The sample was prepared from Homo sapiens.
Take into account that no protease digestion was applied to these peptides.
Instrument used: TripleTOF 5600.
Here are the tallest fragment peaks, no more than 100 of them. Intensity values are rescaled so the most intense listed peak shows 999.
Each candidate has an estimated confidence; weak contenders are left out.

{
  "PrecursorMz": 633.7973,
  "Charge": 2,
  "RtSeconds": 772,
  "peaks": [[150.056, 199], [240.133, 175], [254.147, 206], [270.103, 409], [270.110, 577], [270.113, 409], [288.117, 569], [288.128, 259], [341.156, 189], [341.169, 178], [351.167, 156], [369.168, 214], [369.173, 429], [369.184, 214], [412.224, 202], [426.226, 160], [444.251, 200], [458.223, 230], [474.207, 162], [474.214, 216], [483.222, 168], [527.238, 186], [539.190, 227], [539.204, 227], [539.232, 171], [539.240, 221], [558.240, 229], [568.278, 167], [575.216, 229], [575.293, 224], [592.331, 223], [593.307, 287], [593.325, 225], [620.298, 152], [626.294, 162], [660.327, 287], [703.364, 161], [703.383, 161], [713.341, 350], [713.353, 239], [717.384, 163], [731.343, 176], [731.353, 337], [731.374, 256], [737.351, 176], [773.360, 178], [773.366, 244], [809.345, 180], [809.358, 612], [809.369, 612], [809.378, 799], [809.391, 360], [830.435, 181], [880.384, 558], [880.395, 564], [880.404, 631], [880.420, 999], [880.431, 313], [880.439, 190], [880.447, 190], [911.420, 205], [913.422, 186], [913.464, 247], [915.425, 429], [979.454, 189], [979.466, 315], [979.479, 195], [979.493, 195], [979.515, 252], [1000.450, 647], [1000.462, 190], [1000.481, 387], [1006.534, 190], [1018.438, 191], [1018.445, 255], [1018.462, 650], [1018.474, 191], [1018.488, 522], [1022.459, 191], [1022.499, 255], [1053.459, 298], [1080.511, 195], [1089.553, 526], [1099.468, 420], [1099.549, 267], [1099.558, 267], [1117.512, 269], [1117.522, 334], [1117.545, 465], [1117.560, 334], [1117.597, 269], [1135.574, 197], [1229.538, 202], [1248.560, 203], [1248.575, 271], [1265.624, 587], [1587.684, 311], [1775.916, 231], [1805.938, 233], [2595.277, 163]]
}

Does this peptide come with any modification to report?
No modification to report.

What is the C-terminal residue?
Methionine, symbol M.

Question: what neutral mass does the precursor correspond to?
Subtract 1.00728 from the m/z and multiply the result by 2: 1265.580 Da.

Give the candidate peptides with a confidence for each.
DATVASEKESVM (prob. 0.99)

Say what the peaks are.
| m/z | ion |
|---|---|
| 880.40 | y8 |
| 809.37 | y7 |
| 270.11 | b3-H2O |
| 288.12 | b3 |
| 1089.55 | a11 |
| 1117.55 | b11 |
| 369.17 | b4-H2O |
| 593.31 | y5 |
| 1099.55 | b11-H2O |
| 458.22 | b5 |
| 575.29 | y5-H2O |
| 150.06 | y1 |
| 979.48 | y9 |
| 1080.51 | y10 |
| 1018.47 | b10 |
| 1000.46 | b10-H2O |
| 527.24 | b6-H2O |
| 913.42 | b9-H2O |

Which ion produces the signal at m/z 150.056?
Assignment for m/z 150.056: y1, i.e. the last residue (M), charge 1+.

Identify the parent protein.
Neutral amino acid transporter B(0) (SLC1A5, Q15758), residues 530 to 541.